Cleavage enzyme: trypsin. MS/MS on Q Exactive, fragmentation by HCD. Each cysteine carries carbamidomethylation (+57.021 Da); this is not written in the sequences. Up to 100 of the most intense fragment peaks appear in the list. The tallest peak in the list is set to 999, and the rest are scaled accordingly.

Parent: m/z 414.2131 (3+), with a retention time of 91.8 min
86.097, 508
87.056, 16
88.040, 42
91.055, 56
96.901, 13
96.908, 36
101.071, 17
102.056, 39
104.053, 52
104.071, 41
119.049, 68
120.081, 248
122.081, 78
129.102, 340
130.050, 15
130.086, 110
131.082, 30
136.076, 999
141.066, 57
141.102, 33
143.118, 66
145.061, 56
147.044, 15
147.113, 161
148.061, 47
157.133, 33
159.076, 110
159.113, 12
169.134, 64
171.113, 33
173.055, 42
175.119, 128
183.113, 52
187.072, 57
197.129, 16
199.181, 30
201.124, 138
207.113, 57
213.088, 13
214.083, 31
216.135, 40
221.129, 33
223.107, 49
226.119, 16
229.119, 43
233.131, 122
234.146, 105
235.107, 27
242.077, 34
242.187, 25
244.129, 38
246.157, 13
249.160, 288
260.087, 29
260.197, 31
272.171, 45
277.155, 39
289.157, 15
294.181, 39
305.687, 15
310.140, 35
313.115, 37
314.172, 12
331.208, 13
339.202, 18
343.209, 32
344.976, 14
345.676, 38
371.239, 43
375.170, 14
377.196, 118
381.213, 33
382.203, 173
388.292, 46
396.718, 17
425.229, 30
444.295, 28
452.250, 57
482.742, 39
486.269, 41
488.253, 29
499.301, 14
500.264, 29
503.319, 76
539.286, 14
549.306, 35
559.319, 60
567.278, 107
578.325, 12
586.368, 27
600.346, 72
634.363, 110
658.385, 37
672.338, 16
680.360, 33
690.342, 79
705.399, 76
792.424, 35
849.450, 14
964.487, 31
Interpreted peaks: y1 (147.113), y2 (260.197), y3 (388.292), y4 (503.319), y5 (634.363), y6 (705.399), y7 (792.424), y7^2+ (396.718), y8 (849.450), y8^2+ (425.229), y9 (964.487), y9^2+ (482.742), y10^2+ (539.286), b2 (277.155), y1-H2O (129.102), y1-NH3 (130.086), y2-H2O (242.187), a2 (249.160), int(DGS-H2O) (242.077), int(DGS) (260.087), int(MDK) (375.170), int(MDKL) (488.253), immonium L/I (86.097), immonium D (88.040), immonium M (104.053), immonium Y (136.076)
Leading candidate: YLDGSAMDKLK (prob. 0.99)
Formula: C54H89N13O18S
Intensity explained: 47%
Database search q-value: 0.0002
Neutral mass: 1239.617 Da